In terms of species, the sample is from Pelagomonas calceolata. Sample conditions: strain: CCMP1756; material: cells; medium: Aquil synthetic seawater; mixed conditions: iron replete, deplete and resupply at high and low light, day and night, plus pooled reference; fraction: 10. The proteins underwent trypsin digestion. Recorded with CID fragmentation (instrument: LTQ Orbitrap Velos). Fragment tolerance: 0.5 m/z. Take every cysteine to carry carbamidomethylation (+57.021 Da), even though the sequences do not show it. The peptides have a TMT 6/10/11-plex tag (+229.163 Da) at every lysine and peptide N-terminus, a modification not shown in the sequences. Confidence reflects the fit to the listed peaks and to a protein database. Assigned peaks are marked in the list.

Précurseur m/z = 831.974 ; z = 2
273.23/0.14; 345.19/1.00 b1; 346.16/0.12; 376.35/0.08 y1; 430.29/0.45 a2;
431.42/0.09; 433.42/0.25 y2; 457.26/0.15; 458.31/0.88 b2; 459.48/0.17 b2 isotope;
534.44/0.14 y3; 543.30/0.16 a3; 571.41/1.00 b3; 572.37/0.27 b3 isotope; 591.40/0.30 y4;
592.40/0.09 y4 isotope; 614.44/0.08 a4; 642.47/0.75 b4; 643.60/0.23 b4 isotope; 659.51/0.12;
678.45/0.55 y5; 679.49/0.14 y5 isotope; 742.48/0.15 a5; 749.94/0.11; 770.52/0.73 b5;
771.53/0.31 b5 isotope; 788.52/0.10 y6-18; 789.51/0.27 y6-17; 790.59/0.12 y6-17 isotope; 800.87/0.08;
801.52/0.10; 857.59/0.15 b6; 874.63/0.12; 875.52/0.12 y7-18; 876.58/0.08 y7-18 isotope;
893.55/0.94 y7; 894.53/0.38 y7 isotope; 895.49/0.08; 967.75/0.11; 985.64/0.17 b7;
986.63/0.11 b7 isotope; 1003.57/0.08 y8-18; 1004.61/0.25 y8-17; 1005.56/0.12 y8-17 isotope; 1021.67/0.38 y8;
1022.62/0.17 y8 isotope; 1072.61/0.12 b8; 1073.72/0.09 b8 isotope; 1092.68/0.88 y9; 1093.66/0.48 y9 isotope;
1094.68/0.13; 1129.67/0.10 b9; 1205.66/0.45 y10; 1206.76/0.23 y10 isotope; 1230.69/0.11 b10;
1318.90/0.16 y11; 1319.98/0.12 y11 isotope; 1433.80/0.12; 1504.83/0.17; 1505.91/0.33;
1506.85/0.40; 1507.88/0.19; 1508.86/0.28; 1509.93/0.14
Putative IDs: {"DIIAQSQSGTGK": 0.99}
PTMs: only the fixed ones | Molecular formula: C65[13C]8H125N17[15N]2O24 | Intensity explained: 82% | Cleavages seen: 11 of 11 | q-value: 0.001 | Taxon: Pelagomonas calceolata